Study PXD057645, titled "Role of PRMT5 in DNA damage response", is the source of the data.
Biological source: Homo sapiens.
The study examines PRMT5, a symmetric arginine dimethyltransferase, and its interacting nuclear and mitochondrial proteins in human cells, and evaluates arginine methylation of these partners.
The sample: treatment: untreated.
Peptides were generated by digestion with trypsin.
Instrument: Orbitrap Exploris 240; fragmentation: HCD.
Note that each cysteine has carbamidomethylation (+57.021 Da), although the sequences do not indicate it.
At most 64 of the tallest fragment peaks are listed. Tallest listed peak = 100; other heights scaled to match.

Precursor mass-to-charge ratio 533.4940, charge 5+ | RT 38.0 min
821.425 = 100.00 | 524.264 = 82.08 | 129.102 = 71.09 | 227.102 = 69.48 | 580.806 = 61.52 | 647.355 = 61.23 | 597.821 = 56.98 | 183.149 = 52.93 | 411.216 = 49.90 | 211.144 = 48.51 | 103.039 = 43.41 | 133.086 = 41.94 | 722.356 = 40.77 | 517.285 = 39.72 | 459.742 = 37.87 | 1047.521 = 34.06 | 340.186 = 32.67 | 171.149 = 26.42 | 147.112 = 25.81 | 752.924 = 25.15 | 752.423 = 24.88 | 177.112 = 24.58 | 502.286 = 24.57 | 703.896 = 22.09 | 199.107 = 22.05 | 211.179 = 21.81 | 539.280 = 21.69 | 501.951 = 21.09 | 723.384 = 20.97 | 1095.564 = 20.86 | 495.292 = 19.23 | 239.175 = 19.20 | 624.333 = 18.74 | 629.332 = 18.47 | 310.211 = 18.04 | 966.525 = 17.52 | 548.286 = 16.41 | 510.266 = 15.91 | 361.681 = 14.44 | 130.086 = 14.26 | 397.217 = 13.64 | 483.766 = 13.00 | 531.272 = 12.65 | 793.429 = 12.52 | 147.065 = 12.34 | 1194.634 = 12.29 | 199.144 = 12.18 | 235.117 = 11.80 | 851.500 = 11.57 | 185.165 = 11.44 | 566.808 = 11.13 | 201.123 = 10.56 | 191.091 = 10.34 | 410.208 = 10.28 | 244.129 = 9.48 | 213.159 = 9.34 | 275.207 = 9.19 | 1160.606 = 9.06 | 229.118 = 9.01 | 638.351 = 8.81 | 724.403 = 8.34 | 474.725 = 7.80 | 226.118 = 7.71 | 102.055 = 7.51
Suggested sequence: GHRIEEVPELPLVVEDKVEGYKK - 0.99
Modifications: none
Chemical formula: C120H195N31O37
Intensity explained: 80%
Bond coverage: 15 of 22
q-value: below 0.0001
From protein: Large ribosomal subunit protein uL4 (RPL4, P36578)
Taxon: Homo sapiens
Observed mass: 2662.434 Da
Order not fixed by the main ion series: G1-E6, K17-V18, G20-Y21
Matched peaks:
  102.055 Imm-E
  129.102 y1-18
  130.086 y1-17
  147.112 y1
  171.149 internal VV-28
  183.149 internal LP-28
  185.165 internal LV-28
  199.107 internal PE-28
  199.144 internal VV
  201.123 internal EV-28
  211.144 internal LP
  213.159 internal LV
  227.102 internal PE
  229.118 internal EV
  244.129 internal DK
  275.207 y2
  310.211 internal PLV
  340.186 internal PEL
  361.681 b6(2+)
  411.216 b7(2+)
  459.742 b8(2+)
  483.766 y8(2+)
  495.292 y4
  501.951 y13(3+)
  502.286 y13(3+) M+1
  524.264 b9(2+)
  539.280 y9-18(2+)
  548.286 y9(2+)
  580.806 b10(2+)
  597.821 y10(2+)
  624.333 y5
  629.332 b11(2+)
  638.351 y11-18(2+)
  647.355 y11(2+)
  703.896 y12(2+)
  722.356 b6
  752.423 y13(2+)
  752.924 y13(2+) M+1
  793.429 a7
  821.425 b7
  851.500 y7
  966.525 y8
  1047.521 b9
  1095.564 y9
  1160.606 b10
  1194.634 y10